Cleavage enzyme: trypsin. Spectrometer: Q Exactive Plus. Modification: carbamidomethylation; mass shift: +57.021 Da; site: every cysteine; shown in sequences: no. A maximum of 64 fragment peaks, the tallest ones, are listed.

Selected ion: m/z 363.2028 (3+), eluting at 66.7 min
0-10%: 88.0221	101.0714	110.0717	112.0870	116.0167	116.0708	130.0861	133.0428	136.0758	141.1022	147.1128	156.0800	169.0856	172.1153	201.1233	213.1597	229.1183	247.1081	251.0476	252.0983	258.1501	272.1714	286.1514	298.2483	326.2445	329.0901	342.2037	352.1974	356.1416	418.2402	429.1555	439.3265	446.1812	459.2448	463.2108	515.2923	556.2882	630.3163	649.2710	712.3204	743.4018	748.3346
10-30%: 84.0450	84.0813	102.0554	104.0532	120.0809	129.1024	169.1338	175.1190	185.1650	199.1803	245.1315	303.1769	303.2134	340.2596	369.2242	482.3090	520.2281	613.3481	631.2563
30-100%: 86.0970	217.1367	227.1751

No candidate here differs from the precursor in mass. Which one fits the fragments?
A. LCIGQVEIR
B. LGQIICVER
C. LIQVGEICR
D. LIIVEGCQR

Option D: LIIVEGCQR. Matched b and y ion counts: 1 for A, 2 for B, 2 for C and 9 for D.

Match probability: 99%
Marked peaks:
immonium L/I 86.0970
b2 227.1751
int. IV-28 185.1650
a2 199.1803
y1 175.1190
immonium E-18 84.0450
immonium E 102.0554
y2 303.1769
b3 340.2596
y4 520.2281
y5-18 631.2563
y2-17 286.1514
y3 463.2108
int. IV 213.1597
immonium C(cam) 133.0428
y5 649.2710
b4 439.3265
immonium Q 101.0714
int. VE-28 201.1233
int. VE 229.1183
immonium R-17 112.0870
int. IVE 342.2037
int. IIV 326.2445
y3-17 446.1812
y6 748.3346